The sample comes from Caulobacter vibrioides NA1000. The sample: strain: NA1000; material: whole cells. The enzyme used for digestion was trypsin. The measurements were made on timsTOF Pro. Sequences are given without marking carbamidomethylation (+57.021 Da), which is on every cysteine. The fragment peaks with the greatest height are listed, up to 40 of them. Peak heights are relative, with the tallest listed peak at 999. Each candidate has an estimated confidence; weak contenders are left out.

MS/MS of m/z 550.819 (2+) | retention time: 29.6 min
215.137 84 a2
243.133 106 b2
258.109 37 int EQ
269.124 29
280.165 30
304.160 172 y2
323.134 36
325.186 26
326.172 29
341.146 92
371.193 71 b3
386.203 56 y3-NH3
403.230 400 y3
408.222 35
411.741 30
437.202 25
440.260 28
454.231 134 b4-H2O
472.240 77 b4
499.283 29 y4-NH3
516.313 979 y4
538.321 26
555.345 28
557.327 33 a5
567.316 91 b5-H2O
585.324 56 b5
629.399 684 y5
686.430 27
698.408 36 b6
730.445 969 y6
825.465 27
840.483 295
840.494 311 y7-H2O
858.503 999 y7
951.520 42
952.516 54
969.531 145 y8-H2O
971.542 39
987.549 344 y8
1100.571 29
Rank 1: IEQTILVER (confident, 99%)
Modified residues: none
Chemical formula: C48H85N13O16
Matched intensity: 86%
Bonds covered: 7 of 8
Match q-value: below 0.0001
From protein: GTPase Era (era, B8H630)
Neutral mass: 1099.623 Da
Order not fixed by the main ion series: E8-R9